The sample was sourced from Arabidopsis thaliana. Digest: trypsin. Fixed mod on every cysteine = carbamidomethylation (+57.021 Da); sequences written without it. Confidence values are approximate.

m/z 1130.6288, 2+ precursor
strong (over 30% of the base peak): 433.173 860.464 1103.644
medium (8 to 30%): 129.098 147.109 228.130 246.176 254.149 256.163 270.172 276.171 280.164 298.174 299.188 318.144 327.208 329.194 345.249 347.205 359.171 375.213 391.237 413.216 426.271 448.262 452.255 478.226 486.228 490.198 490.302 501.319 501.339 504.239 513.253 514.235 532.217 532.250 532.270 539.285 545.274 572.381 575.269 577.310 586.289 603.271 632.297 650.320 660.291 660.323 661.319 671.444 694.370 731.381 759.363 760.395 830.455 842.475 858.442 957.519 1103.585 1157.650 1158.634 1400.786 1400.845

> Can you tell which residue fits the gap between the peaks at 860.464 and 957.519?
The interval measures 97.055 and matches proline (P), residue mass 97.053.

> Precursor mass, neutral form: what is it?
2259.243 Da = 2 × (m/z − 1.00728).

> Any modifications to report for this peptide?
No, none.

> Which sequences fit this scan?
FKATDSPLPTVPGYDVAGVVVK (prob. 0.99)

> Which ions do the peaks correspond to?
* 246.176 = y(2)
* 254.149 = VPG internal
* 276.171 = b(2)
* 318.144 = PGY internal
* 329.194 = b(3)-H2O
* 345.249 = y(3)
* 347.205 = b(3)
* 433.173 = PGYD internal
* 448.262 = b(4)
* 452.255 = PTVPG internal
* 501.339 = y(5)
* 545.274 = b(5)-H2O
* 572.381 = y(6)
* 632.297 = b(6)-H2O
* 650.320 = b(6)
* 671.444 = y(7)
* 860.464 = b(8)
* 957.519 = b(9)
* 1400.786 = y(14)

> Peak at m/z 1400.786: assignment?
The signal at m/z 1400.786 corresponds to y(14), namely the last 14 residues (PTVPGYDVAGVVVK), charge 1+.

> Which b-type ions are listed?
b2, b3, b4, b6, b8 and b9.